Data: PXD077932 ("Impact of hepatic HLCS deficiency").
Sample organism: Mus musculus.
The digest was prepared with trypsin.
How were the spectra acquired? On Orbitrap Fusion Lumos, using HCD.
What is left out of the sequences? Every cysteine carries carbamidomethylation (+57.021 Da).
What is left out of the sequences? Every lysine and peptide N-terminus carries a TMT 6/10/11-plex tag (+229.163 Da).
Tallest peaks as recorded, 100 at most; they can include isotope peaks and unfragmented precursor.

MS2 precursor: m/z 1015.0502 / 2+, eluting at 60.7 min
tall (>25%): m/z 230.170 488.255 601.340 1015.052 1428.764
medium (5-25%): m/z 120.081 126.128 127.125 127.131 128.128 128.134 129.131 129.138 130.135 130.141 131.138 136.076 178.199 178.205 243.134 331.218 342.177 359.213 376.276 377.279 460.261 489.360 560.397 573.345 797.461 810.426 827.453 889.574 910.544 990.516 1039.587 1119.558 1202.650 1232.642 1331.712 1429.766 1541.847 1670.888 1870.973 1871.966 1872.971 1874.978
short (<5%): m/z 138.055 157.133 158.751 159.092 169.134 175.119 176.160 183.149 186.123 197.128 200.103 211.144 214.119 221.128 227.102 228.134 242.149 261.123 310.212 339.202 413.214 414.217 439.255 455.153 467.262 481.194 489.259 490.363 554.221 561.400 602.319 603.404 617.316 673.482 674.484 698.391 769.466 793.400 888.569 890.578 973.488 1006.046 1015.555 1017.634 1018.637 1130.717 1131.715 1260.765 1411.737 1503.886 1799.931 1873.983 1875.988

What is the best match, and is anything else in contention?
EEIPVLEYPLQQWR
Confidence: 99%

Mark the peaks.
126.128 tag reporter, 127.125 tag reporter, 127.131 tag reporter, 128.128 tag reporter, 128.134 tag reporter, 129.131 tag reporter, 129.138 tag reporter, 130.135 tag reporter, 130.141 tag reporter, 131.138 tag reporter, 136.076 imm. Y, 159.092 imm. W, 169.134 internal PV-CO, 175.119 y1, 183.149 internal IP-CO, 197.128 internal PV, 211.144 internal IP, 230.170 tag ion, 242.149 internal LQ, 243.134 internal EI, 261.123 internal YP, 310.212 internal IPV, 331.218 a1, 339.202 internal PLQ, 359.213 b1, 439.255 internal EIPV, 460.261 a2, 467.262 internal PLQQ, 488.255 b2, 489.259 b2 isotope, 573.345 a3, 601.340 b3, 602.319 internal PVLEY, 617.316 y4, 698.391 b4, 769.466 a5, 797.461 b5, 810.426 y6-NH3, 827.453 y6, 910.544 b6, 973.488 y7-NH3, 990.516 y7, 1006.046 precursor-H2O^2+, 1015.052 precursor^2+, 1015.555 precursor^2+ isotope, 1039.587 b7, 1119.558 y8, 1202.650 b8, 1232.642 y9, 1331.712 y10, 1411.737 y11-NH3, 1428.764 y11, 1429.766 y11 isotope, 1541.847 y12, 1670.888 y13

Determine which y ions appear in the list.
y1, y4, y6, y7, y8, y9, y10, y11, y12 and y13.